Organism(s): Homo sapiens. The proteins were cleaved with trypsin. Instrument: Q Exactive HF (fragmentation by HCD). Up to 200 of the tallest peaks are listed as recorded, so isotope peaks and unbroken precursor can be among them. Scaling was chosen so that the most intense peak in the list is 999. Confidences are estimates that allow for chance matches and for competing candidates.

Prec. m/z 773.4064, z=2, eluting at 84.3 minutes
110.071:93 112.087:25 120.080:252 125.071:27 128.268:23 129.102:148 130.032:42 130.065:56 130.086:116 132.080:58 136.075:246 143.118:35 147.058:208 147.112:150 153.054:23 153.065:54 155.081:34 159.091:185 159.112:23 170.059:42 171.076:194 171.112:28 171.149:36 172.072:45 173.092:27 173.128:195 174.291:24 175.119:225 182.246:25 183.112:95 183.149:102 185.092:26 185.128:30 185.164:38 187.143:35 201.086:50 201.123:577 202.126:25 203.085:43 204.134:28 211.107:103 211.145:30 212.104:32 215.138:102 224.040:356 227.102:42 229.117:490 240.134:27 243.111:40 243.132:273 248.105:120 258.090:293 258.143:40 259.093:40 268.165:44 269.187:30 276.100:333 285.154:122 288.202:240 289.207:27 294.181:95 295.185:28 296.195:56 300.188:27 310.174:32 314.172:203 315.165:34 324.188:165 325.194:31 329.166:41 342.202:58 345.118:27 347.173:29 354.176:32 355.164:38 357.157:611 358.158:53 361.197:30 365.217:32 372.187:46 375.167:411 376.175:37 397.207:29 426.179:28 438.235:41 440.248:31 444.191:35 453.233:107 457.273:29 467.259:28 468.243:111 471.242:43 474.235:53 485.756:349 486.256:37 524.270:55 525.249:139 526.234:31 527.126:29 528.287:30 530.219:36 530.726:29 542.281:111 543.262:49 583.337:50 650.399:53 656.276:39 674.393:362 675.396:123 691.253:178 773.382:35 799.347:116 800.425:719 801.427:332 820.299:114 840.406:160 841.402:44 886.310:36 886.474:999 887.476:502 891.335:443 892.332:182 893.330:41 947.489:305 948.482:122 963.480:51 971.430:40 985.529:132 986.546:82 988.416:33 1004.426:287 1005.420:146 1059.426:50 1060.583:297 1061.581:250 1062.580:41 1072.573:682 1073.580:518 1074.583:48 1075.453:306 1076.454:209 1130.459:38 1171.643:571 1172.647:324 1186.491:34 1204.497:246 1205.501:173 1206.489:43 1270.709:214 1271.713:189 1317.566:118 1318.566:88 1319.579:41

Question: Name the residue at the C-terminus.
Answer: Arginine, written R.

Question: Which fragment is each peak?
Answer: 112.087 is Imm-R-17, 147.058 is a1, 159.091 is Imm-W, 175.119 is y1, 248.105 is a2, 258.090 is b2-18, 259.093 is b2-18 M+1, 276.100 is b2, 300.188 is internal TVV, 347.173 is a3, 357.157 is b3-18, 358.158 is b3-18 M+1, 361.197 is y2, 375.167 is b3, 376.175 is b3 M+1, 474.235 is b4, 543.262 is b5-18, 674.393 is y5, 675.396 is y5 M+1, 886.474 is y7, 887.476 is y7 M+1, 1072.573 is y9, 1073.580 is y9 M+1, 1074.583 is y9 M+2, 1171.643 is y10, 1172.647 is y10 M+1, 1270.709 is y11, 1271.713 is y11 M+1

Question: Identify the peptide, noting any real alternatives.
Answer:
#1 C(pam)TVVSVPDSLLWR, probability 98%

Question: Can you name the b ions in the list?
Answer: b2, b3 and b4.

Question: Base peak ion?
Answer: Identity of m/z 886.474: y7 - the last 7 residues (PDSLLWR), charge 1+.